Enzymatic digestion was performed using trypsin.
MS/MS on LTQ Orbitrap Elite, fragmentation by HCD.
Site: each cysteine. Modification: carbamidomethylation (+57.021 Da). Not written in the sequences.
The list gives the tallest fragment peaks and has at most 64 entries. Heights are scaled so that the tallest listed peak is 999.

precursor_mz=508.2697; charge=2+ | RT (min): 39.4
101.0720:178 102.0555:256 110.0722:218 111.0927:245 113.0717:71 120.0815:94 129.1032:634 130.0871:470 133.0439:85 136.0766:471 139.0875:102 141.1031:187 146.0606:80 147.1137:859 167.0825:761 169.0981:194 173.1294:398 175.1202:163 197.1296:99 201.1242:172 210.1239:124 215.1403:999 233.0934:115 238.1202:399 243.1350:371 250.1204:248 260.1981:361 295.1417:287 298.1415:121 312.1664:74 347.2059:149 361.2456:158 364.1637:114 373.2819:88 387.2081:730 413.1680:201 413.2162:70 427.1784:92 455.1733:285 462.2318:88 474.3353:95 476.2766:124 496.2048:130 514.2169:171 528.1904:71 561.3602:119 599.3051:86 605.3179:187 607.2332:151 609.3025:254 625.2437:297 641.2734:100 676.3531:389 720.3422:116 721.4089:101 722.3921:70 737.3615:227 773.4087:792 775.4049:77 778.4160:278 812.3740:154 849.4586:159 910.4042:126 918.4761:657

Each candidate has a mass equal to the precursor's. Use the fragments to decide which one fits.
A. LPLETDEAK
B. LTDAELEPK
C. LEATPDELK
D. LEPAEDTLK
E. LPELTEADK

Selected: D, LEPAEDTLK.

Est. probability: 0.99
Identified fragments:
  102.0555 immonium E
  129.1032 y1-18
  130.0871 y1-17
  147.1137 y1
  215.1403 a2
  243.1350 b2
  260.1981 y2
  298.1415 int(EPA)
  361.2456 y3
  387.2081 y7(2+)
  413.1680 int(PAED)
  476.2766 y4
  514.2169 int(PAEDT)
  605.3179 y5
  676.3531 y6
  773.4087 y7